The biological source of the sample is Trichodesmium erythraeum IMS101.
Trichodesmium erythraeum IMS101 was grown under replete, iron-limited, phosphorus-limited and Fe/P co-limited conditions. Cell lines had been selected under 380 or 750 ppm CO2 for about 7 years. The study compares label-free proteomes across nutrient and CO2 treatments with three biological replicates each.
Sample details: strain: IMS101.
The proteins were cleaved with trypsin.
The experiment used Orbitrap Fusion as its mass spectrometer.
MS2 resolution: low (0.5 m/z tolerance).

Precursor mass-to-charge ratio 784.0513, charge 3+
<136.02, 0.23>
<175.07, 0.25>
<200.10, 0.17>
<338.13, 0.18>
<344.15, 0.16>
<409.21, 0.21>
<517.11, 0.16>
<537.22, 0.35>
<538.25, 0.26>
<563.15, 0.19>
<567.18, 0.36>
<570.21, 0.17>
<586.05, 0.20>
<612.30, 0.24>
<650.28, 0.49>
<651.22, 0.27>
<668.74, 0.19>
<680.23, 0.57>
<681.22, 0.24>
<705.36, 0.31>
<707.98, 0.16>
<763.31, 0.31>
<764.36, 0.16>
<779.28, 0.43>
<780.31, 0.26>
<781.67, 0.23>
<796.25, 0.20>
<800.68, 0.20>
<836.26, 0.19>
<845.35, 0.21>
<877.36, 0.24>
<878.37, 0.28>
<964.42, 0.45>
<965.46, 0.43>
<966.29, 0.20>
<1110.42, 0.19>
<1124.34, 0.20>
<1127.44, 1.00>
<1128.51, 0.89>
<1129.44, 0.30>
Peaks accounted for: imm(Y) at 136.02, y1 at 175.07, y2 at 338.13, y3 at 409.21, y4 at 537.22, b10²⁺ at 563.15, b5 at 567.18, b11²⁺ at 612.30, y5 at 650.28, y5 M+1 at 651.22, y11-H2O²⁺ at 668.74, b6 at 680.23, b6 M+1 at 681.22, y6 at 763.31, y6 M+1 at 764.36, b7 at 779.28, b7 M+1 at 780.31, b8 or y14²⁺ at 836.26, y7 at 877.36, y8 at 964.42, y9-NH3 at 1110.42, b10 at 1124.34, y9 at 1127.44, y9 M+1 at 1128.51
First choice: GWHDALVGC(cam)QVYSNLLQAYR
Probability correct: 99%
Not ruled out: nothing close
Error: -0.2 ppm
Bonds covered: 13 of 19
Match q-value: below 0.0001
Protein match: Polysaccharide pyruvyl transferase domain-containing protein (Tery_2508, Q111W0)
Organism: Trichodesmium erythraeum
Precursor neutral mass: 2349.132 Da